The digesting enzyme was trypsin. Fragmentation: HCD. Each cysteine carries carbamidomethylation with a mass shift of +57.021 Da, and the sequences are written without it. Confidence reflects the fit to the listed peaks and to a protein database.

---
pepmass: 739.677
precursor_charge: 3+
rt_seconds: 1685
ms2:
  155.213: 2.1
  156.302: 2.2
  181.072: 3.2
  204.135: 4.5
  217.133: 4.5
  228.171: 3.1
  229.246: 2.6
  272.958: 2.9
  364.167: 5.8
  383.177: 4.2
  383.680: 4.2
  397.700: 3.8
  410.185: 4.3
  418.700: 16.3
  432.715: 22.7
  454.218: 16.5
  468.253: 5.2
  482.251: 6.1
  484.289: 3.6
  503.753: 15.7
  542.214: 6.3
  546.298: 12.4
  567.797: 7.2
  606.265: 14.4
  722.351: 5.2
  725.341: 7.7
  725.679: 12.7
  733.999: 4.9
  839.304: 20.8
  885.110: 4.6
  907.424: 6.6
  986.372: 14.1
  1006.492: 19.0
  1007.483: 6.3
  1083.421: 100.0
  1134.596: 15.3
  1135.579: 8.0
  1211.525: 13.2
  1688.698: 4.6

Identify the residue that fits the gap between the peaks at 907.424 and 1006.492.
A difference of 99.068 is observed; it matches valine (V), residue mass 99.068.

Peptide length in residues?
Its length is 18 residues.

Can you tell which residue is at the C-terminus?
The residue is lysine (K).

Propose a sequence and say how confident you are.
#1 (+43.01)-HQRYHAAVKPFGCEECGK [0.99]

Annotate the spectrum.
1083.421 [y9] | 839.304 [y7] | 1006.492 [b8] | 454.218 [b7^2+] | 418.700 [b6^2+] | 503.753 [b8^2+] | 1134.596 [b9] | 606.265 [y10^2+] | 986.372 [y8] | 1211.525 [y10] | 567.797 [b9^2+] | 907.424 [b7] | 542.214 [y9^2+] | 364.167 [y3] | 733.999 [parent-NH3^3+] | 204.135 [y2] | 410.185 [b6-NH3^2+] | 383.177 [b5^2+] | 181.072 [b1] | 228.171 [VK internal]

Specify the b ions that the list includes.
b1, b5, b6, b7, b8 and b9.

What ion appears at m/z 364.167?
The ion observed at m/z 364.167 is y3. It represents the last 3 residues (CGK), charge 1+.

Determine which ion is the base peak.
That's y9 at m/z 1083.421, in other words the last 9 residues (PFGCEECGK), charge 1+.